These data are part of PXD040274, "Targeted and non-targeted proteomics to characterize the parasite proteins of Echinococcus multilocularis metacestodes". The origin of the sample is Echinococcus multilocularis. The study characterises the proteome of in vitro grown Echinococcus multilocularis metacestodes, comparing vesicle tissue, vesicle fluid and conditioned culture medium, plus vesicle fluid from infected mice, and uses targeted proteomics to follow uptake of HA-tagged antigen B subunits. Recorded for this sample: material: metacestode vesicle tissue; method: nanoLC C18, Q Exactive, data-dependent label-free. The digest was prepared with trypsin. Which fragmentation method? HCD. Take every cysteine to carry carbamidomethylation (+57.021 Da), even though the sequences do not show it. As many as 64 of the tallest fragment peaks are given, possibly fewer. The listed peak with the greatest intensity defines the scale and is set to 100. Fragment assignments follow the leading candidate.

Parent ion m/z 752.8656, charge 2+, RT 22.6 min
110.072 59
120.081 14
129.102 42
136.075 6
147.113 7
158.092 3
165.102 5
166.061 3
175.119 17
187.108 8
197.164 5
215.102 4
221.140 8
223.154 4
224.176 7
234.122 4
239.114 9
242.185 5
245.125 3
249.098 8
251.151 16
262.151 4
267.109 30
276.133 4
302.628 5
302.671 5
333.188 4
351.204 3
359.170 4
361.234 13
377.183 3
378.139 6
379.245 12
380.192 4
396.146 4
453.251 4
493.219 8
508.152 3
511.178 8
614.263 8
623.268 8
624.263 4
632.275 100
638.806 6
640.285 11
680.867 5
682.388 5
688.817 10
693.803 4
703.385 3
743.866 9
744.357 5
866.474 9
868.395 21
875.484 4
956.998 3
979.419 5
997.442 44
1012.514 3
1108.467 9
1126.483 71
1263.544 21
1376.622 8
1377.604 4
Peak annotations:
175.119: y1 +R
262.151: y2 +S
333.188: y3 +A
493.219: y4 +C
640.285: y5 +F
868.395: y7 +DL
997.442: y8 +E
1126.483: y9 +E
1263.544: y10 +H
632.275: y10²⁺
1376.622: y11 +L
688.817: y11²⁺
242.185: b2 +KL
379.245: b3 +H
1012.514: b8
158.092: y1-NH3
245.125: y2-NH3
1108.467: y9-H2O
224.176: b2-H2O
361.234: b3-H2O
743.866: precursor-H2O²⁺
744.357: precursor-NH3²⁺
223.154: internal LH-CO
239.114: internal HE-CO
249.098: internal HE-H2O
251.151: internal LH
267.109: internal HE
380.192: internal LHE
511.178: internal HEED
110.072: Imm-H
120.081: Imm-F
Likeliest peptide: KLHEEDLFCASR (near certain)
Molecular formula: C64H101N19O21S
Calculated mass: 1503.7140 Da
Cleavages seen: 10 of 11
From protein: Serine:threonine protein phosphatase 2A 65 kDa (EmuJ_001104400, A0A068YJ33)
Organism: Echinococcus multilocularis
Observed mass: 1503.717 Da
Stretches of unproven order: D6-L7